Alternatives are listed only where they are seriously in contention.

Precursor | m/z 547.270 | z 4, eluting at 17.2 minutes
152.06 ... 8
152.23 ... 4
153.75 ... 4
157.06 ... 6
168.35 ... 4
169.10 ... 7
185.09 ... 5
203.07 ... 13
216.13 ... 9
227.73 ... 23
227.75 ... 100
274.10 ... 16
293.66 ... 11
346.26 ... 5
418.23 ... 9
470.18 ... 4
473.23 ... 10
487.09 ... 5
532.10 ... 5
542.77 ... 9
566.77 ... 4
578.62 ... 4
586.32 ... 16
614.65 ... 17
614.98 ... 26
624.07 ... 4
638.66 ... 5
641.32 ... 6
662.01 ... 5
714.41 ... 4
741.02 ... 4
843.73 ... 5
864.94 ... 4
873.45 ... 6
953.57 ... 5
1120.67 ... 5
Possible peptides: {"KSDAAPAASDSKPSSAEPAPSSK": 0.90}
Modified residues: none
Elemental formula: C90H148N26O37
Explained intensity: 23%
Neutral mass: 2185.051 Da
Specificity: one end was not made by the enzyme
Order not fixed by the main ion series: K1-S2, D3-A5, P6-A7, A8-E17, P18-A19, P20-K23
Explained peaks:
mz,ion
418.23,y4
586.32,y6
293.66,y6++
216.13,b2
473.23,b5
641.32,b7
542.77,precursor-H2O++++
274.10,SDA internal

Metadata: The protease used was trypsin. Precursor fragmentation: HCD.